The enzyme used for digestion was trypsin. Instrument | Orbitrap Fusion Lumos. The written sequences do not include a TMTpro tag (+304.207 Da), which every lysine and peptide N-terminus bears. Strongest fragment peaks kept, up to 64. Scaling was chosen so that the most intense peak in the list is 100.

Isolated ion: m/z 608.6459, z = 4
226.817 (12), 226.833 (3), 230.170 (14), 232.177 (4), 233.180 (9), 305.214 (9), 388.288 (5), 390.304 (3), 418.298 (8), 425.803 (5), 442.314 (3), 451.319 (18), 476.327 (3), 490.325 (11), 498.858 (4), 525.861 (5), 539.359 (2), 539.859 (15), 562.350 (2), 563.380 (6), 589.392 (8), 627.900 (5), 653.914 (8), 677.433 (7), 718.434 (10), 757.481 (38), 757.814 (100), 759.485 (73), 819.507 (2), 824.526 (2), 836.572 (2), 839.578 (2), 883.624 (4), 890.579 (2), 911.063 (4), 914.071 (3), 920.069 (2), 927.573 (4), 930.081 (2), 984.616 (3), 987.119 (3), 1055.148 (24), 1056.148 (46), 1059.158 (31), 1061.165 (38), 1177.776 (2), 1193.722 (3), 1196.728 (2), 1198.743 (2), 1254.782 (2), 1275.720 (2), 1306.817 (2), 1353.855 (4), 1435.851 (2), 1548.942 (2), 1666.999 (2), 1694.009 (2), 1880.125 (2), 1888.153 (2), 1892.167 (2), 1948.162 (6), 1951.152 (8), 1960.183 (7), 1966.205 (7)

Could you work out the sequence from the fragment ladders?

The precursor at m/z 608.6459, charge 4+, has a neutral mass of 2430.554 Da.

y ions, from the C-terminus, starting at water plus a proton (19.018):
y1 451.319: +432.301 = K(+304.21)
y2 883.624: +432.305 = K(+304.21)
y 1254.782: +371.158 = a stretch of undetermined residues
y 1353.855: +99.073 = V
Remaining mass between the last y ion and MH+: 1077.71 = a stretch of undetermined residues

From a start of one proton (1.007), the b ions read from the N-terminal end:
b1 418.298: +417.291 = L/I with the terminal +304.21
b 1177.776: +759.478 = a stretch of undetermined residues
b 1306.817: +129.041 = E
b 1435.851: +129.034 = E
b 1548.942: +113.091 = L/I
How far from the last b ion to MH+ minus water? 864.61 = possibly K(+304.21) + K(+304.21)

b 418.298 plus y 1353.855 differs from the neutral mass plus two protons by 660.42 = a stretch of undetermined residues

From these steps alone: L{660.42}VEELKK. I and L are not distinguished.

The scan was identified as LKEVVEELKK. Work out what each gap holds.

The gap of 660.42 is K(tmtpro)EV, calculated 660.413.
The whole peptide comes to 2430.557 Da, against 2430.554 measured.

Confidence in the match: 99%
Ion assignments:
mz,ion
305.214,intact tag
390.304,a1
418.298,b1
425.803,b2^2
442.314,y2^2
451.319,y1
490.325,b3^2
498.858,y3^2
539.859,b4^2
563.380,y4^2
589.392,b5^2
627.900,y5^2
653.914,b6^2
677.433,y6^2
718.434,b7^2
883.624,y2
1177.776,b5
1254.782,y5
1306.817,b6
1353.855,y6
1435.851,b7
1548.942,b8